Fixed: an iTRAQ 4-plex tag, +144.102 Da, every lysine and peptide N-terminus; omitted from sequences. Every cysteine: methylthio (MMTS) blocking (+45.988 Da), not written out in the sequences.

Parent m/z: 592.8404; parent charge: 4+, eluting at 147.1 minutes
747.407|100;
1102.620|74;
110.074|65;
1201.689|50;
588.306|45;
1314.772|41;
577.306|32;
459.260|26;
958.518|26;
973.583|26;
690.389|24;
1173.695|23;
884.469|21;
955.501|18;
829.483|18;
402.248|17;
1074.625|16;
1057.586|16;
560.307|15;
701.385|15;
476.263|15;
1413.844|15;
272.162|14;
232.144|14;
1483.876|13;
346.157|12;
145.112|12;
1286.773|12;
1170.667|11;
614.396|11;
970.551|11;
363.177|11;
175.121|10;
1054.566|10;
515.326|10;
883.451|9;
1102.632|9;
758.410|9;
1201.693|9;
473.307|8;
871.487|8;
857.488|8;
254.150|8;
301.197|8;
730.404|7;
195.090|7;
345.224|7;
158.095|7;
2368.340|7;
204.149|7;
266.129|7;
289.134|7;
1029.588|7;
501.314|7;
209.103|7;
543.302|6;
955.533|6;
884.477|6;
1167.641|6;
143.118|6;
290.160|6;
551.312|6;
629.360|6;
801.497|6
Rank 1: SLNEIKEVLVAHGLTLGMR
Estimated probability: 0.99
Modified residues: only the fixed ones
Explained intensity: 63%
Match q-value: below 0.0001
Measured neutral mass: 2367.332 Da
Labelled peaks:
110.074 → immonium H
158.095 → y1-NH3
175.121 → y1
204.149 → a1
209.103 → int AH
232.144 → b1
289.134 → y2-NH3
345.224 → b2
346.157 → y3-NH3
363.177 → y3
459.260 → b3
476.263 → y4
501.314 → int KEV
515.326 → int EIK
543.302 → b7-NH3++
560.307 → a4
577.306 → y5
588.306 → b4
614.396 → int IKEV
690.389 → y6
701.385 → b5
730.404 → y7-NH3
747.407 → y7
884.477 → y8
955.501 → y9
955.533 → y16++
973.583 → b6
1054.566 → y10
1074.625 → a7
1102.632 → b7
1167.641 → y11
1173.695 → a8
1201.693 → b8
1286.773 → a9
1314.772 → b9
1413.844 → b10
2368.340 → parent

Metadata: The sample is from Acidithiobacillus ferrooxidans ATCC 53993. Conditions of this sample: strain: ATCC 53993; material: cells; itraq mix: control (114), adapted to 100 mM CdSO4 (115), 60 min shock in 75 mM CdSO4 (116). The protease here was trypsin. Note that the instrument was TripleTOF 5600.